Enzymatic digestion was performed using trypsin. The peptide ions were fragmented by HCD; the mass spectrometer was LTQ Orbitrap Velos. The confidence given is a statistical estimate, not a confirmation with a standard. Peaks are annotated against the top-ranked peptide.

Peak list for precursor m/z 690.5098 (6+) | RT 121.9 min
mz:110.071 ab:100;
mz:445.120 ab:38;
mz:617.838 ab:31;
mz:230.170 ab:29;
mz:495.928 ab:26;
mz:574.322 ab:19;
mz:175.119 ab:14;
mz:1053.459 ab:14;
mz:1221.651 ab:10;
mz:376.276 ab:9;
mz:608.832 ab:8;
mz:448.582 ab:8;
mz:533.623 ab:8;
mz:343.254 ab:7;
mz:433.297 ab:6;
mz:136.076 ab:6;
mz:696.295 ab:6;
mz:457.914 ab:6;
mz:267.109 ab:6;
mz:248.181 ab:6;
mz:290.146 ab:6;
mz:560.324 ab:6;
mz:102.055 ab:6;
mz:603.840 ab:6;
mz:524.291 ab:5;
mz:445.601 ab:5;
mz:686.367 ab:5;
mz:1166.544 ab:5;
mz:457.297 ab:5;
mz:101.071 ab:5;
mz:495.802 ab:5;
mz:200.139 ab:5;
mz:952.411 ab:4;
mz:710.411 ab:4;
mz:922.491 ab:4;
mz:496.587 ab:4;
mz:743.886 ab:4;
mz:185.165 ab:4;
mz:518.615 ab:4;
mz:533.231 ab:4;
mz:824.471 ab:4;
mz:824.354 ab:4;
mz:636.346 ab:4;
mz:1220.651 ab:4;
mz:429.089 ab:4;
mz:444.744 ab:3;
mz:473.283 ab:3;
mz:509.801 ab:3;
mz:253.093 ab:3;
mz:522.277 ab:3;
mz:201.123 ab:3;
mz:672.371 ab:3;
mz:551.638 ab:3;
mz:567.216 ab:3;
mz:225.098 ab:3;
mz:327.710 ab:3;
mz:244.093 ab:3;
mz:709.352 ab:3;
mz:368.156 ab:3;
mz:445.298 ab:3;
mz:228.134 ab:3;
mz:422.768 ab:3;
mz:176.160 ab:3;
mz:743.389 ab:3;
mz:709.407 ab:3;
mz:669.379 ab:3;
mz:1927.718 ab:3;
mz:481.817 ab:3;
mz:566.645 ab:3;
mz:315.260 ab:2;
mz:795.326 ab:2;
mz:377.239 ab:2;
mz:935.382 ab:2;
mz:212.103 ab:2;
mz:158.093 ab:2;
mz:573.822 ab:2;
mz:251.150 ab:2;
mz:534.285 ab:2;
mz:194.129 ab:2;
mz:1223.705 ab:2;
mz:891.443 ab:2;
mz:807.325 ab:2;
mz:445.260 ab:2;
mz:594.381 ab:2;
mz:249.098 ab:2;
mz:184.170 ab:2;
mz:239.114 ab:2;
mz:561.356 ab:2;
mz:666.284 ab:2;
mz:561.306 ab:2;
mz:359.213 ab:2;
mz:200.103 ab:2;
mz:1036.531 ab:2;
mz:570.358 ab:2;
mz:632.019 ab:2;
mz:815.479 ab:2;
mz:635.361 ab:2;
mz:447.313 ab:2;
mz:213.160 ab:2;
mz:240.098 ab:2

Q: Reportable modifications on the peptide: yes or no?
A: Yes. On the peptide: a TMT 6/10/11-plex tag on the N-terminus and a TMT 6/10/11-plex tag on K1.

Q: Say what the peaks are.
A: y1 +R at 175.119, y2 +D at 290.146, y4 +NE at 533.231, y5 +Y at 696.295, y6 +Q at 824.354, y7 +Q at 952.411, y8 +T at 1053.459, y9 +L at 1166.544, b3^2+ +(+229.16)-K(+229.16)QE at 422.768, b5^2+ +SS at 509.801, b6^2+ +E at 574.322, b7^2+ +S at 617.838, b8^2+ +H at 686.367, b8^3+ at 457.914, b9^2+ +N at 743.389, b9^3+ at 495.928, b10^3+ +I at 533.623, b11^3+ +V at 566.645, y1-17 at 158.093, y6-17 at 807.325, y7-17 at 935.382, b7-18^2+ at 608.832, int IV-28 at 185.165, int AQ at 200.103, int NI-28 at 200.139, int IV at 213.160, int SH at 225.098, int NI at 228.134, int EH-28 at 239.114, int QD at 244.093, int EH-18 at 249.098, int HL at 251.150, int DH at 253.093, int EH at 267.109, int TEH at 368.156, Imm-Q at 101.071, Imm-E at 102.055, Imm-H at 110.071, Imm-Y at 136.076, tag ion at 230.170, b9^2+ 13C at 743.886

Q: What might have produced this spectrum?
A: (+229.16)-K(+229.16)QESSESHNIVITEHEVAQDDHLTQQYNEDR
Confidence: 98%
Other contenders: none found

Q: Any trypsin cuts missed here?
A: After K1; 1 in total.

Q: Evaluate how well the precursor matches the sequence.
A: The calculated m/z equals 690.5080; accordingly, the error equals +2.7 ppm.